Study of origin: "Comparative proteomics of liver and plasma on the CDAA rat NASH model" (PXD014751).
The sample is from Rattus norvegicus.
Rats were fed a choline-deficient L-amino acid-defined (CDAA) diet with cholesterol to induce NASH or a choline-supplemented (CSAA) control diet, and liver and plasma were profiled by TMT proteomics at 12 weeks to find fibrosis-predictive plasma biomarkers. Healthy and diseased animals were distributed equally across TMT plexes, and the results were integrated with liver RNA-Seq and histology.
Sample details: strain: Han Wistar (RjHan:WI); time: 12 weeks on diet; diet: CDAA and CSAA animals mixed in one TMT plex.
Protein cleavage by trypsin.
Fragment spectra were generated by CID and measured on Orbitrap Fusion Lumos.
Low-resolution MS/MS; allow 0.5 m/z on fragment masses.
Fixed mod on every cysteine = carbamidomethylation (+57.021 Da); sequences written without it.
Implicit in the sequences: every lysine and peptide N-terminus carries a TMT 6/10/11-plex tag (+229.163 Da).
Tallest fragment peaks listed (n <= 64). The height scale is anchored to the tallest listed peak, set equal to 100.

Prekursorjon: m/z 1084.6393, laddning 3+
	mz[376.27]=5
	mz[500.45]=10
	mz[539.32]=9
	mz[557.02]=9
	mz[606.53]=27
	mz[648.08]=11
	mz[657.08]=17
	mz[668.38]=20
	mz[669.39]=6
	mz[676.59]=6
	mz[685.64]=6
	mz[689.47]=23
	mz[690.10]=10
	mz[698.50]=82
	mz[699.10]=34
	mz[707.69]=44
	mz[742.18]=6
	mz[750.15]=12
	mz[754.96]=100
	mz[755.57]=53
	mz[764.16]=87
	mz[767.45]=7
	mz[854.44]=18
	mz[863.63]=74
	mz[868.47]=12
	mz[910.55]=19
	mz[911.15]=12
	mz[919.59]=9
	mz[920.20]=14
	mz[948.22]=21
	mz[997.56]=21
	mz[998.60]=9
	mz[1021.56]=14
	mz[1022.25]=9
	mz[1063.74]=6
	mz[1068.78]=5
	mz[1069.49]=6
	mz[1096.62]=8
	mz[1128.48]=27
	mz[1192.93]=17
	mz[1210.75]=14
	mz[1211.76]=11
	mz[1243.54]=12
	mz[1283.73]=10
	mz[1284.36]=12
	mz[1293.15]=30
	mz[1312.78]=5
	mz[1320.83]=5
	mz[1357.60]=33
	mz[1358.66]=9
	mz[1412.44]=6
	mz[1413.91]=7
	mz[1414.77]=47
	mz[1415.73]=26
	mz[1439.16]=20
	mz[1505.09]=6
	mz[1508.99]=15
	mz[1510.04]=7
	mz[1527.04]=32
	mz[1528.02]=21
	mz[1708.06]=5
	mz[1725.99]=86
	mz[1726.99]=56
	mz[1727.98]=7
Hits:
- LKLGEIVTTIPTIGFNVETVEYK - very high
Modified residues: only the fixed ones; Monoisotopic mass: 3250.9037 Da; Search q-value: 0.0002; Order taken from the database: L1-E5, P11-I13
Annotated peaks: y1 376.27, b5++ 500.45, y2 539.32, b6++ 557.02, b7++ 606.53, b8++ 657.08, y3 668.38, y3 isotope 669.39, b9++ 707.69, y11-H2O++ 755.57, b10++ or y11++ 764.16, y4 767.45, y13++ 863.63, y5 868.47, b13++ 919.59, y14++ 920.20, b14++ 948.22, y6 997.56, y6 isotope 998.60, y16++ or b15++ 1021.56, y7 1096.62, b17++ 1128.48, b18++ 1192.93, y8 1210.75, b19++ 1243.54, b20-H2O++ 1283.73, b20++ 1293.15, b8 1312.78, b21++ or y9 1357.60, b9 1413.91, y10 1414.77, y10 isotope 1415.73, b22++ 1439.16, b10-H2O 1508.99, b10 1527.04, b10 isotope 1528.02, y13 1725.99, y13 isotope 1726.99